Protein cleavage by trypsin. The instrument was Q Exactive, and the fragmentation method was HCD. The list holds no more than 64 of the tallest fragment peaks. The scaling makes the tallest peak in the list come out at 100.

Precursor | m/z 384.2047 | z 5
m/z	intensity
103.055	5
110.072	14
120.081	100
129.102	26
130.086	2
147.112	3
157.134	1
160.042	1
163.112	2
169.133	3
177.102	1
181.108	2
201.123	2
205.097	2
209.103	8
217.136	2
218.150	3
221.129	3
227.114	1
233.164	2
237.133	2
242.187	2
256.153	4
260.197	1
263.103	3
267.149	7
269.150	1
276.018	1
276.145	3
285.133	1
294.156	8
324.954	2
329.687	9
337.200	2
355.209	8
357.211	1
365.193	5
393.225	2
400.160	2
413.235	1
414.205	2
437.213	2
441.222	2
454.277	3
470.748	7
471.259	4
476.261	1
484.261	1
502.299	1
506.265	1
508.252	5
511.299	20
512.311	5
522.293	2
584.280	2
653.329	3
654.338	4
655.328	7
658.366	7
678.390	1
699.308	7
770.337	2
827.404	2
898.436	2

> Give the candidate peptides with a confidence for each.
LKDLAHFDATFFGVHAK
Confidence: 0.99
Could also be: none

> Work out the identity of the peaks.
110.072 immonium H; 120.081 immonium F; 129.102 y1-H2O; 130.086 y1-NH3; 147.112 y1; 177.102 internal FG-CO; 181.108 internal AH-CO; 201.123 y2-NH3; 205.097 internal FG; 209.103 internal AH; 218.150 y2; 237.133 internal VH; 242.187 b2; 256.153 y5^2+; 263.103 internal FD; 269.150 y7^3+; 285.133 internal HF; 294.156 internal GVH; 329.687 y6^2+; 337.200 y3-H2O; 355.209 y3; 357.211 b3; 365.193 internal GVHA; 400.160 internal HFD; 413.235 b7^2+; 437.213 internal DLAH; 441.222 internal FGVH; 454.277 y4; 470.748 b8^2+; 506.265 b9^2+; 511.299 y5; 658.366 y6; 678.390 b6